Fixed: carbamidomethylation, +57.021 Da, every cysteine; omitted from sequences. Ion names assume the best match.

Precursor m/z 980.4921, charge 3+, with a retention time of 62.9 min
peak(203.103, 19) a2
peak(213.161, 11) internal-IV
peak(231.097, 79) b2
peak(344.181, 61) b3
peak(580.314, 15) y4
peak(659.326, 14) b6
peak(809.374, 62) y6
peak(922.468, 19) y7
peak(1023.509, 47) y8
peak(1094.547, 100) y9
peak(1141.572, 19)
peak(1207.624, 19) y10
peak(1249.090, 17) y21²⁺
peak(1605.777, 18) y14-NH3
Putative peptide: TEIVTDPYRELSAEQIATLNDYLER [0.90]
Modifications: none
Chemical formula: C128H203N33O46
Calculated mass: 2938.4560 Da
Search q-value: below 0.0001
Protein match: Release factor glutamine methyltransferase (prmC, Q9A9T7)
Taxon: Caulobacter vibrioides

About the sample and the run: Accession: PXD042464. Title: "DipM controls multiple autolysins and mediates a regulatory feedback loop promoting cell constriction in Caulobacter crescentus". Sample origin: Caulobacter vibrioides. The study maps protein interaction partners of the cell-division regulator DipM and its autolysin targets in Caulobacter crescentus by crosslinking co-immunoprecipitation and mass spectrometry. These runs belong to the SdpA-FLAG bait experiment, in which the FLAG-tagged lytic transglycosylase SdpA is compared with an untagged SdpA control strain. Sample details: strain: NA1000 derivative; material: cells; extract: anti-FLAG co-immunoprecipitation after formaldehyde crosslinking. enzyme=trypsin. Fragmentation was carried out by HCD, with Q Exactive Plus as the instrument.